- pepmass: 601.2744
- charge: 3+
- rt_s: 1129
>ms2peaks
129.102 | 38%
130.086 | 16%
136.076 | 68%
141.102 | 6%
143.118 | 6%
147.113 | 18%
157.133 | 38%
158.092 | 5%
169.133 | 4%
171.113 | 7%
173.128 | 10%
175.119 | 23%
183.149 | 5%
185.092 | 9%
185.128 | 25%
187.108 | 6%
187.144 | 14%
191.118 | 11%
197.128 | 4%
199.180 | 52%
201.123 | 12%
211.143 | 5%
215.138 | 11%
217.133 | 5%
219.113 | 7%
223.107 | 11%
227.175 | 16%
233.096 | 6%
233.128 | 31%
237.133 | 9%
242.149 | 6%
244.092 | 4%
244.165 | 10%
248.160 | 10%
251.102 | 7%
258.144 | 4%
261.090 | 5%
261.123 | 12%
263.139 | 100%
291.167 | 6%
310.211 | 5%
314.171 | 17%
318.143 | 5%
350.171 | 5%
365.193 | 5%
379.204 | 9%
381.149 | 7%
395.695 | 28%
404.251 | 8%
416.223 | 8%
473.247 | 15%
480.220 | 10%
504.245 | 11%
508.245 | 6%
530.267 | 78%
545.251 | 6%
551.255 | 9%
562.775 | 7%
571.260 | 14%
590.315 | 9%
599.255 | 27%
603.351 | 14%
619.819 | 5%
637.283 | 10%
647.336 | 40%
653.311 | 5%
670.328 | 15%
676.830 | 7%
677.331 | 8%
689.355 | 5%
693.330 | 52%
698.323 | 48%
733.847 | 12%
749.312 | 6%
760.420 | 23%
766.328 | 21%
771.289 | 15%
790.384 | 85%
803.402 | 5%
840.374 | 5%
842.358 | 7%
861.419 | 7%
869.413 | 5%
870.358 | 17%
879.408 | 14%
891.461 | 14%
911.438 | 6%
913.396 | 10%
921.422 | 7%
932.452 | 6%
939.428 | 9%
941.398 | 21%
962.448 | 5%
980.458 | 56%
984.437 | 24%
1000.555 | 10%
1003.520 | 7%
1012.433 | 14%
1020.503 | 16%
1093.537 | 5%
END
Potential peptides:
1. DGYNDIAVAAPYGGPSGR with a sodium ion in place of a proton (+21.982 Da); the site is not settled (fairly confident, 90%)
Observed mass: 1800.801 Da
Interpreted peaks:
ion	m/z
Imm-Y	136.08
y1-NH3	158.09
y1	175.12
int. AVA	242.15
int. PYG	318.14
y8^2+	395.70
y4	416.22
y5	473.25
y6	530.27
y14^2+	676.83
y14^2+ isotope	677.33
y7	693.33
y15^2+	733.85
b7	771.29
y8	790.38
a8	842.36
y9	861.42
b8	870.36
a9	913.40
y10	932.45
b9	941.40
a10	984.44
b10	1012.43

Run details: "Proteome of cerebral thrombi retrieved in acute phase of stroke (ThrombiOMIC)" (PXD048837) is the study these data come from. The sample was prepared from Homo sapiens. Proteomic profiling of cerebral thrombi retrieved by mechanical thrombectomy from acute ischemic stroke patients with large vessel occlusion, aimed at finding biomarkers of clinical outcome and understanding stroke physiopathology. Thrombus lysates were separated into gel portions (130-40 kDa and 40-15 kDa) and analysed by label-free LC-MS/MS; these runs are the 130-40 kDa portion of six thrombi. Sample conditions: material: cerebral thrombus; clinical group: acute ischemic stroke with large vessel occlusion; treatment: mechanical thrombectomy; extract: gel portion 130-40 kDa, in-gel tryptic digest. Proteins were digested with trypsin. MS/MS on Q Exactive, fragmentation by HCD.